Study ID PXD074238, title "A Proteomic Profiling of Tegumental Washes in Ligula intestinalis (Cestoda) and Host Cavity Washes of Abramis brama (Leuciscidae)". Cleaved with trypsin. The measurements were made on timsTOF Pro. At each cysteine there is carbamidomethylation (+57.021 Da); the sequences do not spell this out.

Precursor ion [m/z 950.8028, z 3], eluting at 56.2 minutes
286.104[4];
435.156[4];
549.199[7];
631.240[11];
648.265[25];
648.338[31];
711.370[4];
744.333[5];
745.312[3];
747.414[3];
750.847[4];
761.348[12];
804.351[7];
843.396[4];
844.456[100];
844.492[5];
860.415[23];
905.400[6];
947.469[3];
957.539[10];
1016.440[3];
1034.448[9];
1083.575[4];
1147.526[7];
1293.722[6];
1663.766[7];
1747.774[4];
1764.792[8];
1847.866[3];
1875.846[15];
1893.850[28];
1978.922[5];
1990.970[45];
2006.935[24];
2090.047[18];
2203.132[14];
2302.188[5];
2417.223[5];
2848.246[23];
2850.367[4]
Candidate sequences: {"SSEMNVLVP(+15.99)NKDGEFTEIPVPEQFK": 0.90}
Mods: oxidation on P9
Explained intensity: 81%
Order not shown by the fragments: S1-M4, P9-F15, P21-K25
Fragment ions: 286.104 [b3-H2O] | 435.156 [b4] | 549.199 [b5] | 631.240 [b6-NH3] | 648.265 [b6] | 648.338 [y5] | 744.333 [b7-NH3] | 747.414 [y6] | 761.348 [b7] | 843.396 [b8-NH3] | 844.456 [y7] | 860.415 [b8] | 957.539 [y8] | 1663.766 [b15] | 1747.774 [b16-NH3] | 1764.792 [b16] | 1875.846 [b17-H2O] | 1893.850 [b17] | 1990.970 [y17] | 2006.935 [b18] | 2090.047 [y18] | 2203.132 [y19] | 2302.188 [y20] | 2850.367 [parent]